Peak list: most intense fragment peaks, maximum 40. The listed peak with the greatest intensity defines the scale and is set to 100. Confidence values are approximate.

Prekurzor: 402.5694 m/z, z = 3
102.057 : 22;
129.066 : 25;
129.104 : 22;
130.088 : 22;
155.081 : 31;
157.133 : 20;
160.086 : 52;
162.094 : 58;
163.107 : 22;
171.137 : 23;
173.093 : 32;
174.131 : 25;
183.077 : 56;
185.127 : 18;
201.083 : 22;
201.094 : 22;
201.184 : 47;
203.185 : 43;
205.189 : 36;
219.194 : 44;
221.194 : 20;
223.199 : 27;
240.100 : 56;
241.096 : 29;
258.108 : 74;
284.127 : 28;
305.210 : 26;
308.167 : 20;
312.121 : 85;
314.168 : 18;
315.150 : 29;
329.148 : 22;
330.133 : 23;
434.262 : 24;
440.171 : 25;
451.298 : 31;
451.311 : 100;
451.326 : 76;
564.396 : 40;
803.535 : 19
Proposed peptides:
  [+42.0106]-ASQELALK[+304.2054] (99%)
Modifications: acetylation on the N-terminus and an iTRAQ 8-plex tag on K8; Theoretical neutral mass: 1204.6970 Da; Precursor error: -8.8 ppm; Intensity explained: 32%; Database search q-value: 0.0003; Observed mass: 1204.686 Da; Order not fixed by the main ion series: A1-S2, E4-A6
Fragment annotation: 451.31 [y1] | 312.12 [b3-NH3] | 183.08 [b2-H2O] | 564.40 [y2] | 173.09 [a2] | 305.21 [cleaved tag] | 440.17 [b4-H2O] | 102.06 [imm. E] | 201.08 [b2] | 329.15 [b3] | 314.17 [internal ELA]

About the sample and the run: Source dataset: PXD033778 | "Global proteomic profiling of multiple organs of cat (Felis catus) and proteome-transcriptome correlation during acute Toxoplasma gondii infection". The sample was sourced from Felis catus. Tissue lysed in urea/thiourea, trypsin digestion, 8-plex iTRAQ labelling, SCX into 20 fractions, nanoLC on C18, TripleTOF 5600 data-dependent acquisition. Recorded for this sample: time: 7 days post-infection. Cleaved with trypsin. Instrument | TripleTOF 5600.